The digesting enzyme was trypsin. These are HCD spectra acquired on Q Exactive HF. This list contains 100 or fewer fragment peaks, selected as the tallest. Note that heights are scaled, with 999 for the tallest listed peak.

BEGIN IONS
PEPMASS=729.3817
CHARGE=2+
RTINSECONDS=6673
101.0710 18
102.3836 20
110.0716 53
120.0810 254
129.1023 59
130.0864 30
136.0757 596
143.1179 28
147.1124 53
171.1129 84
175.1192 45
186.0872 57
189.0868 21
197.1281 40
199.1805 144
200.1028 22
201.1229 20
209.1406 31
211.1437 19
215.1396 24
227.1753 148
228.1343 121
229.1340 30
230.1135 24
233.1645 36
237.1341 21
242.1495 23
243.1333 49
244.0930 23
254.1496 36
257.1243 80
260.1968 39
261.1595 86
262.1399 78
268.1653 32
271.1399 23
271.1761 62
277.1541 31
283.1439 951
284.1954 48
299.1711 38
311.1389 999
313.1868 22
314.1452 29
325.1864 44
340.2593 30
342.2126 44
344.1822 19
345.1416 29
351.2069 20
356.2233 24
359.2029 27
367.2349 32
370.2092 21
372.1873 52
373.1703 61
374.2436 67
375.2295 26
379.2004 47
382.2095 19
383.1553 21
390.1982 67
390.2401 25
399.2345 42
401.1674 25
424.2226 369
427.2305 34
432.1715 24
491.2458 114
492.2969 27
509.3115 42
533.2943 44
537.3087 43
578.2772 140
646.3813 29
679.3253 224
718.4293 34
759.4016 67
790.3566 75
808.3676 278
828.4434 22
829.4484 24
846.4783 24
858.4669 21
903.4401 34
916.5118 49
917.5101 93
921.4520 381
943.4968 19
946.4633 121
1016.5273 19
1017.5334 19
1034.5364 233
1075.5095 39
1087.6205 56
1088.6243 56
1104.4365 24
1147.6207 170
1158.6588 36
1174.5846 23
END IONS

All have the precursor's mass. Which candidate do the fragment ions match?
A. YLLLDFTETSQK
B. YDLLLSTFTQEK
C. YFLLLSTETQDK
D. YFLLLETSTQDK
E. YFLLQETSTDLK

The peptide is YFLLLETSTQDK (D). Series b and y, matched ions: 3 for A, 1 for B, 11 for C, 13 for D and 9 for E.

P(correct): 0.99
Peak annotations: b2 311.1389 | a2 283.1439 | Imm-Y 136.0757 | y8 921.4520 | b3 424.2226 | y7 808.3676 | Imm-F 120.0810 | y9 1034.5364 | y6 679.3253 | y10 1147.6207 | int LL 227.1753 | int LL-CO 199.1805 | y5 578.2772 | y4 491.2458 | int FL 261.1595 | y2 262.1399 | y7-H2O 790.3566 | y3 390.1982 | int FLL 374.2436 | y3-NH3 373.1703 | y1-H2O 129.1023 | y1 147.1124 | y3-H2O 372.1873 | int LE 243.1333 | b4 537.3087 | a4 509.3115 | int FL-CO 233.1645 | y8-H2O 903.4401 | y1-NH3 130.0864 | int LLL 340.2593 | int TQD 345.1416 | int STQD 432.1715 | int LE-CO 215.1396 | int TQ 230.1135 | int QD 244.0930 | int TS 189.0868 | y9-H2O 13C 1017.5334 | y9-H2O 1016.5273 | int LET 344.1822 | Imm-Q 101.0710
Probably co-isolated: LGGAAGIAQALGTDLK [z=2] - b2 171.1129 | b3 228.1343 | y2 260.1968 | b4 299.1711 | b5 370.2092 | b6 427.2305 | y5 533.2943 | y6 646.3813 | y9 916.5118